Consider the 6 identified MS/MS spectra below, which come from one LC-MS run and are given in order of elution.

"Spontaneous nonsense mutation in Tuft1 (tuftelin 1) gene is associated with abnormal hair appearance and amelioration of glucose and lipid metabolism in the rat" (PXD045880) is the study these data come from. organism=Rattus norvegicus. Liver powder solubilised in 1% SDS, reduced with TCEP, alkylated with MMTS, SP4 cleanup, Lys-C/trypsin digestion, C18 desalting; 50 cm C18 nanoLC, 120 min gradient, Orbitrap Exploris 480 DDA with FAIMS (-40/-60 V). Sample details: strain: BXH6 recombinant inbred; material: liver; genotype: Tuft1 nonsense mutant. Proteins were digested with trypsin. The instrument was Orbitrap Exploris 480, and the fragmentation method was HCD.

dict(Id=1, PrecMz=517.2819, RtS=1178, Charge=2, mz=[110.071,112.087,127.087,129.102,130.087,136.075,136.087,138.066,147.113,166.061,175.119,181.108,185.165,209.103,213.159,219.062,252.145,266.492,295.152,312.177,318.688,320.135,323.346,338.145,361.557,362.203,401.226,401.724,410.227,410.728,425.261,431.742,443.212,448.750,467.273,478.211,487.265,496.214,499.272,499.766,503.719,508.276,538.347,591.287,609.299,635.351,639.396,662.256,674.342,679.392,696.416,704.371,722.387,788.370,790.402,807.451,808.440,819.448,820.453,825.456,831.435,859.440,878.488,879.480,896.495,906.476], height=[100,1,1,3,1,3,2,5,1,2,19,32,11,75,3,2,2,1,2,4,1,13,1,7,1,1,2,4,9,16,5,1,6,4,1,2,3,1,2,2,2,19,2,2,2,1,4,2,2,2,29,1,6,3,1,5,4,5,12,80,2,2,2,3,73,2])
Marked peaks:
175.119: y1 +R
312.177: y2 +H
425.261: y3 +L
538.347: y4 +I
639.396: y5 +T
696.416: y6 +G
825.456: y7 +E
896.495: y8 +A
448.750: y8 2+
209.103: b2 +HA
338.145: b3 +E
496.214: b5 +GT
609.299: b6 +I
722.387: b7 +L
859.440: b8 +H
295.152: y2-NH3
679.392: y6-NH3
807.451: y7-H2O
808.440: y7-NH3
878.488: y8-H2O
320.135: b3-H2O
591.287: b6-H2O
704.371: b7-H2O
181.108: a2
508.276: precursor-H2O 2+
110.071: H immonium
112.087: R-NH3 immonium
Top hit: HAEGTILHR (prob. 0.99)
Mods: none
Intensity explained: 80%
Cleavages seen: 8 of 8
Protein: Coronin-7 (Coro7, O35828)
Position in protein: 472-480

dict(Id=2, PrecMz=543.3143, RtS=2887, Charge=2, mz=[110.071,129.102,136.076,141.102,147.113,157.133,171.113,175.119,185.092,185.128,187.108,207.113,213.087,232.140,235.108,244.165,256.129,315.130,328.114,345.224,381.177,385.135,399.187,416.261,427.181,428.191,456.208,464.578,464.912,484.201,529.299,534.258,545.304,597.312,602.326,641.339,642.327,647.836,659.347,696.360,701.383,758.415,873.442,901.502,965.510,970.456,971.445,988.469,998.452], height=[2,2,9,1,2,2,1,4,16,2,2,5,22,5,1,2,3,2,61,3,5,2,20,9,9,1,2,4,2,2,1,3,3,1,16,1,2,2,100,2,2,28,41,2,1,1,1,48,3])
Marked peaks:
147.113: y1 +K
529.299: y5
701.383: y7 +TA
901.502: y9 +SL
185.128: b2 +LA
129.102: y1-H2O
157.133: a2
244.165: a3
Top hit: LASLTAPVGEK (prob. 0.90)
Mods: none
Intensity explained: 3%
Cleavages seen: 4 of 10

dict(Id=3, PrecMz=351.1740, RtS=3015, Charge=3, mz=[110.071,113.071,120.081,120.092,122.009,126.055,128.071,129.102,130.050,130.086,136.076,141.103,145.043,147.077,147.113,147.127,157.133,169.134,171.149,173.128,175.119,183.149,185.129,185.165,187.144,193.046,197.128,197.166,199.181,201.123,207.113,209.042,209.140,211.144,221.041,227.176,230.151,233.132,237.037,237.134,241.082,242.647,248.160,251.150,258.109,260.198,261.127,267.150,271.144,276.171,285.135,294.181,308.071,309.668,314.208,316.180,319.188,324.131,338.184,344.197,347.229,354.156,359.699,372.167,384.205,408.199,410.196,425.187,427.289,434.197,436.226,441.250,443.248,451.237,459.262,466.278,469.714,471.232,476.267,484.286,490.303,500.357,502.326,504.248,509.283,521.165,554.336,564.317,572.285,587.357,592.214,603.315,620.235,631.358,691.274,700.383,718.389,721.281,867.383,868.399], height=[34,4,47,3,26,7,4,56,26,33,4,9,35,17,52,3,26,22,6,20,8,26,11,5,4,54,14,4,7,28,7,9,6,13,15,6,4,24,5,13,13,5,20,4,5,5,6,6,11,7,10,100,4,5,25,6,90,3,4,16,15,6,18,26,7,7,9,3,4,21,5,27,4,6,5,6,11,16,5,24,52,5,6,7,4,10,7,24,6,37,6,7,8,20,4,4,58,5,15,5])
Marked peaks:
147.113: y1 +K
248.160: y2 +T
347.229: y3 +V
484.286: y4 +H
242.647: y4 2+
631.358: y5 +F
316.180: y5 2+
718.389: y6 +S
359.699: y6 2+
867.383: y7 +C(mmts)
434.197: y7 2+
469.714: y8 2+ +A
185.129: b2 +IA
129.102: y1-H2O
130.086: y1-NH3
230.151: y2-H2O
466.278: y4-H2O
700.383: y6-H2O
425.187: y7-H2O 2+
157.133: a2
308.071: int(AC(mmts)S)
338.184: int(HVT)
354.156: int(SFH-H2O)
372.167: int(SFH)
384.205: int(FHV)
471.232: int(SFHV)
521.165: int(C(mmts)SFH)
110.071: H immonium
120.081: F immonium
Top hit: IAC(mmts)SFHVTK (prob. 0.99)
Mods: methylthio (MMTS) blocking on C3
Intensity explained: 36%
Cleavages seen: 8 of 8
Protein: Oxidoreductase NAD-binding domain-containing protein 1 (Oxnad1, A6KFX2)
Position in protein: 261-269

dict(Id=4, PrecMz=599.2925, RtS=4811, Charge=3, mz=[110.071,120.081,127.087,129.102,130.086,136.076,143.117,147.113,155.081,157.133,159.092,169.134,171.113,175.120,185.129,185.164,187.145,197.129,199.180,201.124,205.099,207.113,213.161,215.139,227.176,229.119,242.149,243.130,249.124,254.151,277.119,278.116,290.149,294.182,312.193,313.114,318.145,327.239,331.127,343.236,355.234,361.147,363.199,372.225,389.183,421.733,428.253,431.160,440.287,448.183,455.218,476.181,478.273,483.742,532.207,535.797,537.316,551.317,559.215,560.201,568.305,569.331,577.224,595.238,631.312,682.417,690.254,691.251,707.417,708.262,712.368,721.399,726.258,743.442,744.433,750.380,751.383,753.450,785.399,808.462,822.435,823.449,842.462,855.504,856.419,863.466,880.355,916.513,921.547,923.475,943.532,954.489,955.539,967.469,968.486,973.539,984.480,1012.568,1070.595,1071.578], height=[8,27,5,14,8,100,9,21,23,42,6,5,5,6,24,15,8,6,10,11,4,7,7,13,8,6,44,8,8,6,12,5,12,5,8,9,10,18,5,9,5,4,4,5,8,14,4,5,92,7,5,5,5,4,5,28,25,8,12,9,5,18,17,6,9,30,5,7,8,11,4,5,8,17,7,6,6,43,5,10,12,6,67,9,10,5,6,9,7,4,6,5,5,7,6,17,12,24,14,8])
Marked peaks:
147.113: y1 +K
343.236: y3 +PV
440.287: y4 +P
569.331: y5 +E
682.417: y6 +L
753.450: y7 +A
916.513: y8 +Y
973.539: y9 +G
1070.595: y10 +P
535.797: y10 2+
331.127: b3 +ESN
595.238: b5 +YT
880.355: b8 +MPG
129.102: y1-H2O
130.086: y1-NH3
551.317: y5-H2O
955.539: y9-H2O
478.273: y9-H2O 2+
313.114: b3-H2O
476.181: b4-H2O
577.224: b5-H2O
708.262: b6-H2O
294.182: int(PPV)
318.145: int(PGY)
389.183: int(PGYA)
631.312: int(PGYALE)
136.076: Y immonium
Top hit: ESNYTMPGYALEPPVK (prob. 0.99)
Mods: none
Intensity explained: 40%
Cleavages seen: 11 of 15
Protein: Deaminated glutathione amidase (Nit1, Q7TQ94)
Position in protein: 178-193

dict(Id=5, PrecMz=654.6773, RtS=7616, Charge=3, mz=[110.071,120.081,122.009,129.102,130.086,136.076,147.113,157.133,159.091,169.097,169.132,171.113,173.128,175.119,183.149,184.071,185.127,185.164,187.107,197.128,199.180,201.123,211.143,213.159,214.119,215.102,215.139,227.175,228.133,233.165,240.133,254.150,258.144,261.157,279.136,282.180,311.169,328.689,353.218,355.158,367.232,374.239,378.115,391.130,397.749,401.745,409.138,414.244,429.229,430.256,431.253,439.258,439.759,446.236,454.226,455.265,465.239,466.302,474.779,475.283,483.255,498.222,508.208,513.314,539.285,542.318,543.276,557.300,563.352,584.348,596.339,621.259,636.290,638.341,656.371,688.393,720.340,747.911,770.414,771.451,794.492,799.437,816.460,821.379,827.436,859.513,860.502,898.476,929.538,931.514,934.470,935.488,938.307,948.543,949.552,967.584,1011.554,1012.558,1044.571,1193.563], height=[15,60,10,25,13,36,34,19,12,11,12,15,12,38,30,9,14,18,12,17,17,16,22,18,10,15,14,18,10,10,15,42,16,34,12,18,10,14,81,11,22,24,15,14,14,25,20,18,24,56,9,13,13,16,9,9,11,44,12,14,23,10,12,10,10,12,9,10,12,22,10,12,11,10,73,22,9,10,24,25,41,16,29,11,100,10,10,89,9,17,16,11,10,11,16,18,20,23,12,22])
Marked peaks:
147.113: y1 +K
261.157: y2 +N
374.239: y3 +I
688.393: y6 +NTV
816.460: y7 +Q
929.538: y8 +I
1044.571: y9 +D
1193.563: y10 +C(mmts)
215.102: b2 +VD
543.276: b6
656.371: b7 +L
129.102: y1-H2O
130.086: y1-NH3
799.437: y7-NH3
355.158: b4-H2O
454.226: b5-H2O
638.341: b7-H2O
187.107: a2
258.144: a3
Top hit: VDASVALLC(mmts)DIQNTVINK (prob. 0.99)
Mods: methylthio (MMTS) blocking on C9
Intensity explained: 19%
Cleavages seen: 11 of 17
Protein: Short/branched chain specific acyl-CoA dehydrogenase, mitochondrial (Acadsb, P70584)
Position in protein: 131-148

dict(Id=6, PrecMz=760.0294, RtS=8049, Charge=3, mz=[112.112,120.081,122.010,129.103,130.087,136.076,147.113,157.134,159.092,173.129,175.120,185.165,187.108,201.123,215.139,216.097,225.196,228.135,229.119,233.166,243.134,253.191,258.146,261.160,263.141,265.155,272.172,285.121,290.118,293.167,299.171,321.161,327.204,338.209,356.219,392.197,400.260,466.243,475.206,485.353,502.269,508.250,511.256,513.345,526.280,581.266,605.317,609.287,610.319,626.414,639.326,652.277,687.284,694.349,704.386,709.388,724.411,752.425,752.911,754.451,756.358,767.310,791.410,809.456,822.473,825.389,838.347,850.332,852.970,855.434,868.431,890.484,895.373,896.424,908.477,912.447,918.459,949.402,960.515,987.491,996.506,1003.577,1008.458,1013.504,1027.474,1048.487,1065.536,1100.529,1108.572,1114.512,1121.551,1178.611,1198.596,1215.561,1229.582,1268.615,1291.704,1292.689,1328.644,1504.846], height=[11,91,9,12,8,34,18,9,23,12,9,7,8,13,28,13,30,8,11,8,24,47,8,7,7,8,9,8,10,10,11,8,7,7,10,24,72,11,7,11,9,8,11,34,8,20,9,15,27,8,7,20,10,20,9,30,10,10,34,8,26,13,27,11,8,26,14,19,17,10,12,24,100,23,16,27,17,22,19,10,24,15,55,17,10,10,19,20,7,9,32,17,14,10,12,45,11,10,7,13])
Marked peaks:
175.120: y1 +R
466.243: y3 +YQ
581.266: y4 +D
694.349: y5 +I
825.389: y6 +M
896.424: y7 +A
1027.474: y8 +M
1114.512: y9 +S
1215.561: y10 +T
1328.644: y11 +I
290.118: b3 +TGM
502.269: b5 +VL
136.076: Y immonium
Top hit: TGMVLLC(mmts)GEITSMAMIDYQR (prob. 0.90)
Mods: methylthio (MMTS) blocking on C7
Intensity explained: 11%
Cleavages seen: 12 of 19
Protein: S-adenosylmethionine synthase isoform type-1 (Mat1a, P13444)
Position in protein: 63-82